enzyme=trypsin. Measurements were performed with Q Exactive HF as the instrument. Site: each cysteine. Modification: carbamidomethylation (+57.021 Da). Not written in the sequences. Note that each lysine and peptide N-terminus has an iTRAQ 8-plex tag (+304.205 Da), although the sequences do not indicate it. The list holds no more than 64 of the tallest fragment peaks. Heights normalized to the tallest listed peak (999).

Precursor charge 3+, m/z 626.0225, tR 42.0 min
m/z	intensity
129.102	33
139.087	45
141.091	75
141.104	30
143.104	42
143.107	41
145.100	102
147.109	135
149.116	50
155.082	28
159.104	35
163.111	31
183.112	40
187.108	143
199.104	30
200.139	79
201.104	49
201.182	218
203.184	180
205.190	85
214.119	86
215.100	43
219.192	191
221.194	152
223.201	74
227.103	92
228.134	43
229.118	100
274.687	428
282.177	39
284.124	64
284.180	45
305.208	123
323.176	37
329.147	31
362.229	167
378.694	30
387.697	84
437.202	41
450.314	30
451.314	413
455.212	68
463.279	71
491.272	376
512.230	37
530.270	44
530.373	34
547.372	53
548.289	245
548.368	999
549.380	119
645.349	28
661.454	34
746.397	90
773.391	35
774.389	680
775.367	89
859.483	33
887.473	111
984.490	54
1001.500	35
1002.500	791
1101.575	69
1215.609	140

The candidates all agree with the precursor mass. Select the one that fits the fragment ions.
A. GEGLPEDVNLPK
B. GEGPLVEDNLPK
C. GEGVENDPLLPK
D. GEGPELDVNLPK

D

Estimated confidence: 99%
Interpreted peaks: y(1) (451.314), y(2) (548.368), y(2)^2 (274.687), y(3) (661.454), b(1) (362.229), b(2) (491.272), b(3) (548.289), b(4) (645.349), b(5) (774.389), b(6) (887.473), b(7) (1002.500), b(8) (1101.575), b(9) (1215.609), b(7)-H2O (984.490), a(2) (463.279), a(5) (746.397), a(6) (859.483), int GP (155.082), int DV-CO (187.108), int NL-CO (200.139), int VN (214.119), int DV (215.100), int PE (227.103), int NL (228.134), int LD (229.118), int EGP (284.124), int DVN (329.147), int PELD (455.212)